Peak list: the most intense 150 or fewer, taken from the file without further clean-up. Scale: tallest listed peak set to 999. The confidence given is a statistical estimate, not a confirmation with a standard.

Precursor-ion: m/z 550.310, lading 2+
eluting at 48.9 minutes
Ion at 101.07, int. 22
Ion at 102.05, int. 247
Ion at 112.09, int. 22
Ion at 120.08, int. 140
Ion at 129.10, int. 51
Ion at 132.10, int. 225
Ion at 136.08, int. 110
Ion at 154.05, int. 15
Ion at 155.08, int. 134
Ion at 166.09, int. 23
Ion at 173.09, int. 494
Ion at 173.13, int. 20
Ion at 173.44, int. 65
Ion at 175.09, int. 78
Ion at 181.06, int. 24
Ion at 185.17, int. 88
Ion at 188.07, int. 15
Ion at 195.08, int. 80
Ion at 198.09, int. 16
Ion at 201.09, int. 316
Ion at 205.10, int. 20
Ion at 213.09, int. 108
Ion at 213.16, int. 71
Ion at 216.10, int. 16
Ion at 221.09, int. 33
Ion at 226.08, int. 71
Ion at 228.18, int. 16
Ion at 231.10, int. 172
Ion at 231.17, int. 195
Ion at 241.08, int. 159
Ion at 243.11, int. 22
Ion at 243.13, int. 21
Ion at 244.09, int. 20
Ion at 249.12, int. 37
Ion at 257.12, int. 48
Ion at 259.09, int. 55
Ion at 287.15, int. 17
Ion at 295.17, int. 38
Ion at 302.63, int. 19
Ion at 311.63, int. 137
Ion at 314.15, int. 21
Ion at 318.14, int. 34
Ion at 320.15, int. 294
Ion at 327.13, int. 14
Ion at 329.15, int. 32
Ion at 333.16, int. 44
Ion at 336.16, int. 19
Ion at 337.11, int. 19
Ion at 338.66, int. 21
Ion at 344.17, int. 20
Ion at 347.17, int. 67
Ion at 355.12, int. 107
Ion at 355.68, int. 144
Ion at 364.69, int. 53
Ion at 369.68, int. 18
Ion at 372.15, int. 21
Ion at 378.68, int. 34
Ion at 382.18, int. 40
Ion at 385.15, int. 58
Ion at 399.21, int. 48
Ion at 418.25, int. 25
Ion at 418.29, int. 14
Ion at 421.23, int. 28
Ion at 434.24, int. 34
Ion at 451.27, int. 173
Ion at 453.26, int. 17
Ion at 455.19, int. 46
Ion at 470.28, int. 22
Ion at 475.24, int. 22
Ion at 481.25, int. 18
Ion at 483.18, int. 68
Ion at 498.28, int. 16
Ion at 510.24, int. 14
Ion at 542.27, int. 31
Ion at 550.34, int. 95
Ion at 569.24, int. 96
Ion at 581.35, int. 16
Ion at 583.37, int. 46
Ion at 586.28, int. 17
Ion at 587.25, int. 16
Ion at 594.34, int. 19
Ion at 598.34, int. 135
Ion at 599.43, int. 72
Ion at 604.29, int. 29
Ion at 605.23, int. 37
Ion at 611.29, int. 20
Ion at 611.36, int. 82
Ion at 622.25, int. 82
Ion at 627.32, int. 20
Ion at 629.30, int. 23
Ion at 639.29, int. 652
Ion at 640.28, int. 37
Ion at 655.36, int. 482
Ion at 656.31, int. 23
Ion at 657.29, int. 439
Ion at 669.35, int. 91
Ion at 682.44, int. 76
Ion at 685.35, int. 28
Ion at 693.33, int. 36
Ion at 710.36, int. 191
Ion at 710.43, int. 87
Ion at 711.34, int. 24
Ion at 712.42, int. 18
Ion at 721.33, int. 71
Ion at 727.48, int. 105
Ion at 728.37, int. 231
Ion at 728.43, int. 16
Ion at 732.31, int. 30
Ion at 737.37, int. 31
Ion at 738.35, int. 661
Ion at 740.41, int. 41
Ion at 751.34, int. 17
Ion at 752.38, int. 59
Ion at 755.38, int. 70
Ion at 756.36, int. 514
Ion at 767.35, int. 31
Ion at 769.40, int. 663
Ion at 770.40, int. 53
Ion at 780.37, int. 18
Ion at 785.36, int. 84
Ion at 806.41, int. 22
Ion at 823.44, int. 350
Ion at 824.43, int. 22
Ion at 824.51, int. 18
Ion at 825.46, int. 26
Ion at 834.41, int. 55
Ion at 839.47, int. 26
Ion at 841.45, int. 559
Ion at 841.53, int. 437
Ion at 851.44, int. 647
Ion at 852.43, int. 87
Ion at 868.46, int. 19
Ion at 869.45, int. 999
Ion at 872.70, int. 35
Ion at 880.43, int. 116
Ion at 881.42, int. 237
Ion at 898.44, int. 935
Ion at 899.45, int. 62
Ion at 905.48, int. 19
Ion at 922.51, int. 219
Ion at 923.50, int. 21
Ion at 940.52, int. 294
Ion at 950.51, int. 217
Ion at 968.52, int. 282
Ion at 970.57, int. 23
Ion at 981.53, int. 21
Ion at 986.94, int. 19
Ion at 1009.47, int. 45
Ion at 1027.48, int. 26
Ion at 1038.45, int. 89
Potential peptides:
1. EENQRVLVI: very high
Modifications: none | Molecular formula: C47H82N14O16 | Matched intensity: 49% | Backbone bonds with an ion: 8 of 8 | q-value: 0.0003 | Measured neutral mass: 1098.605 Da
Explained peaks:
immonium Q 101.07
a1 102.05
immonium R-17 112.09
y1 132.10
y2-18 213.16
EN-28 internal 216.10
EN-18 internal 226.08
a2 231.10
y2 231.17
b2-18 241.08
NQ internal 243.11
EN internal 244.09
b2 259.09
b5-18(2+) 320.15
b5(2+) 329.15
b3-18 355.12
b6-18(2+) 369.68
ENQ internal 372.15
b6(2+) 378.68
NQR internal 399.21
b4-18 483.18
NQRV internal 498.28
y5 599.43
a5 629.30
b5-18 639.29
b5-17 640.28
b5 657.29
y6 727.48
a6 728.37
b6-18 738.35
b6 756.36
a7 841.45
y7 841.53
b7-18 851.44
b7-17 852.43
b7 869.45
a8 940.52
b8-18 950.51
b8 968.52
y8 970.57

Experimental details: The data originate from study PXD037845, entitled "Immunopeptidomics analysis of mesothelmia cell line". Sample organism: Homo sapiens. Keep in mind that nobody digested this sample with a protease before measuring it. Instrument: Orbitrap Fusion.